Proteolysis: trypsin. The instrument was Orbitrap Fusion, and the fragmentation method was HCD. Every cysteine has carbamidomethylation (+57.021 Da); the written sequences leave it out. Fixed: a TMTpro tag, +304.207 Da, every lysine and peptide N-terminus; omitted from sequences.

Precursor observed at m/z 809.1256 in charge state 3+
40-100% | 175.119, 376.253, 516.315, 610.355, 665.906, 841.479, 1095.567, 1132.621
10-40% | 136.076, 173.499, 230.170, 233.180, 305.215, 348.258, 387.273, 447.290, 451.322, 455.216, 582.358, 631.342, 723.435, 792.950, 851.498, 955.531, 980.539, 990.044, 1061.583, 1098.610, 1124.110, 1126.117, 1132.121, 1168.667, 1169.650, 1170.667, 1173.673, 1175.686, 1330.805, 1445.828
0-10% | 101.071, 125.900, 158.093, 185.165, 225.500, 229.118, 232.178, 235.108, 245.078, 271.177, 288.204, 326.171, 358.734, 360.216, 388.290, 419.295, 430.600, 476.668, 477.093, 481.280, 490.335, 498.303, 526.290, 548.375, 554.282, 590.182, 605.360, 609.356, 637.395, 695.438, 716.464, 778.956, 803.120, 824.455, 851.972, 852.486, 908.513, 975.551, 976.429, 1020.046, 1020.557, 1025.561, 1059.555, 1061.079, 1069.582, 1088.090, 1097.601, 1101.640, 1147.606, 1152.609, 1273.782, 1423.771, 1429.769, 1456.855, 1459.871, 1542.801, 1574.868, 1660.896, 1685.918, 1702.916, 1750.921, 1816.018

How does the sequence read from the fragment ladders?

The precursor appears at m/z 809.1256 with charge 3+; its neutral mass is 2424.355 Da.

Start at 19.018 (water plus a proton) and follow the y series from the C-terminus:
y1 175.119: +156.101 = R
y2 288.204: +113.085 = L/I
y3 387.273: +99.069 = V
y4 516.315: +129.042 = E
y5 631.342: +115.027 = D
y7 841.479: +210.137 = perhaps L/I + P (order unknown)
y8 1273.782: +432.303 = K(+304.21)
y9 1330.805: +57.023 = G
y10 1445.828: +115.023 = maybe D
y11 1574.868: +129.040 = E
y13 1816.018: +241.150 = perhaps L/I + Q (order unknown)
Delta (MH+ - last y): 609.34 = residues left unassigned

b ladder from the N-terminus, baseline proton = 1.007:
b1 376.253: +375.246 = A with the terminal +304.21
b2 447.290: +71.037 = A
b3 610.355: +163.065 = Y
b4 723.435: +113.080 = L/I
b5 851.498: +128.063 = Q
b6 980.539: +129.041 = E
b7 1095.567: +115.028 = maybe D

What the steps support is AAYLQE(115.028 Da)GK(210.137 Da)DEVLR; they leave the rest open. L stands for leucine or isoleucine, which have the same mass.

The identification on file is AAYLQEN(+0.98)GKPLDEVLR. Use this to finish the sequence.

N(+0.98) accounts for the 115.028 gap (calc. 115.027).
PL accounts for the 210.137 gap (calc. 210.137).
Total: 2424.351 Da calculated, 2424.355 Da from the precursor.

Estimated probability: 99%
Peak assignments: immonium Q 101.071, immonium Y 136.076, y1-NH3 158.093, y1 175.119, int LD 229.118, int AY 235.108, int EN(+0.98) 245.078, y2-NH3 271.177, y2 288.204, intact tag 305.215, int PLD 326.171, a1 348.258, b1 376.253, y3 387.273, a2 419.295, b2 447.290, int PLDE 455.216, int GK 490.335, y4-H2O 498.303, y4 516.315, int PLDEV 554.282, a3 582.358, int N(+0.98)GK 605.360, b3 610.355, y5 631.342, y8^2 637.395, y9^2 665.906, a4 695.438, b4 723.435, b9^2 792.950, prec-H2O^3 803.120, y7-NH3 824.455, y7 841.479, b5 851.498, y12^2 851.972, y13^2 908.513, b12^2 955.531, b6 980.539, y14^2 990.044, b13^2 1020.046, b13^2+i 1020.557, y15^2 1025.561, b14-NH3^2 1061.079, b14-NH3^2+i 1061.583, b14^2 1069.582, b7 1095.567, y8 1273.782, y9 1330.805, y10 1445.828, y11 1574.868, y12-NH3 1685.918, y13 1816.018